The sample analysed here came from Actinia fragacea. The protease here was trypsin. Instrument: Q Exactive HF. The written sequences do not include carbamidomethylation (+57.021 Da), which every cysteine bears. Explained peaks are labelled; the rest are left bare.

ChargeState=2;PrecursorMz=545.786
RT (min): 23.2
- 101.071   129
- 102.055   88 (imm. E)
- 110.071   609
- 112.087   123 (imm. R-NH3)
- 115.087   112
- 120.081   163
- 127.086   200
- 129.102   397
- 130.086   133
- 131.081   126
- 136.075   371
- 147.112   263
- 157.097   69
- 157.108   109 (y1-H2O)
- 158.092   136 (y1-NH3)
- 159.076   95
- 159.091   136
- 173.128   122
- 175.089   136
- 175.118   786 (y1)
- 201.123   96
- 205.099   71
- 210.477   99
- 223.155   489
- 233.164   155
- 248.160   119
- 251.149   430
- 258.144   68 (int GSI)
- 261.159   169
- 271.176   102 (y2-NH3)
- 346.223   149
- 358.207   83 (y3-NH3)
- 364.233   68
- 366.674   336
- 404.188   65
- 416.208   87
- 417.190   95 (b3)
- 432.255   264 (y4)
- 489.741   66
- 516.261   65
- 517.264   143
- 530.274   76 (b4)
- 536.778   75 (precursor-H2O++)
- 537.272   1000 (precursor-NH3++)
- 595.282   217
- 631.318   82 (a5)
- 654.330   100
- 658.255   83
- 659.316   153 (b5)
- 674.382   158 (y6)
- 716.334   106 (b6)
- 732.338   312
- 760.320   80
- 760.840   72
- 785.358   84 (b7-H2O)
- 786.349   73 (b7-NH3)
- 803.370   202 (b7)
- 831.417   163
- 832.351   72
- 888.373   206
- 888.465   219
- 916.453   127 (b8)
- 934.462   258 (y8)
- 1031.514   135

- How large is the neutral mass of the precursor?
  From (m/z − 1.00728) × 2 we get 1089.557 Da.

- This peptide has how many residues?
  The peptide has 9 residues.

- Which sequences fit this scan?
  RMELEGSIR (prob. 99%)

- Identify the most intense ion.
  The annotation at m/z 537.272 is precursor-NH3++, which stands for the whole peptide after loss of ammonia.

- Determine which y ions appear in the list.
  y1, y4, y6 and y8.

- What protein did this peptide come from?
  Rootletin-like isoform X1 (LOC116290534, A0A6P8HCS5, Actinia tenebrosa), residues 1864 to 1872.

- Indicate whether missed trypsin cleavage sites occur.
  The sequence shows 1: after R1.